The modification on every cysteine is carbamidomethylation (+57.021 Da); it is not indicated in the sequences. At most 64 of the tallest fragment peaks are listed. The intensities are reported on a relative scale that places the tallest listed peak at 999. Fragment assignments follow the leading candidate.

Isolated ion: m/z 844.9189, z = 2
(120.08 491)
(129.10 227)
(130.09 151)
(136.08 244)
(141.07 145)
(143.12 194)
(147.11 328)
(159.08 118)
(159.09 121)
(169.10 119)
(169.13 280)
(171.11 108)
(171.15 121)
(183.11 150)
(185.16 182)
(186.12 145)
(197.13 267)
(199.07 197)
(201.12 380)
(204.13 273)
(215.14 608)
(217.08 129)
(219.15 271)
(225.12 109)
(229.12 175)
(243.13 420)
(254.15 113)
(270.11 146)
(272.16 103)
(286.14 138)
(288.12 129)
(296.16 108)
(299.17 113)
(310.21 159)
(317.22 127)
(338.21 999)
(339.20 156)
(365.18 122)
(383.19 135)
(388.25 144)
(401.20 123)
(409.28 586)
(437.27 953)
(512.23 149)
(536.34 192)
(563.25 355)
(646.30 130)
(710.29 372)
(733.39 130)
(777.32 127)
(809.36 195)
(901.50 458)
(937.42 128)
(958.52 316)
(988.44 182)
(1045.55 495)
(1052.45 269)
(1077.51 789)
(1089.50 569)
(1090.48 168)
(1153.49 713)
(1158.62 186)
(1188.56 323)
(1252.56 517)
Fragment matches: 129.10 [y1-H2O]; 130.09 [y1-NH3]; 147.11 [y1]; 197.13 [a2]; 201.12 [y2-NH3]; 225.12 [b2]; 310.21 [a3]; 338.21 [b3]; 409.28 [a4]; 437.27 [b4]; 536.34 [b5]; 563.25 [y5]; 646.30 [y6-CH4SO]; 710.29 [y6]; 809.36 [y7]; 937.42 [y8]; 1052.45 [y9]; 1089.50 [y10-CH4SO]; 1153.49 [y10]; 1188.56 [y11-CH4SO]; 1252.56 [y11]
Sequences that fit:
1) [Gln->pyro-Glu]-QILVVTDQVM[Oxidation]GCQAK - high, 99%
Formula: C71H121N19O24S2; Mass error: -2.4 ppm; Explained intensity: 46%; Cleavages seen: 10 of 14; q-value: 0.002; Species: Dictyostelium discoideum; Measured neutral mass: 1687.823 Da

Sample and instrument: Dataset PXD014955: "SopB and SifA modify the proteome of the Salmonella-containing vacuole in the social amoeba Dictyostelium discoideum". Species listed for the study: Dictyostelium discoideum and Salmonella enterica subsp. enterica serovar Typhimurium str. 14028S. Experimental condition: fraction: gel slice 7. Proteins were cut into peptides with trypsin. MS instrument: Q Exactive | fragmentation: HCD.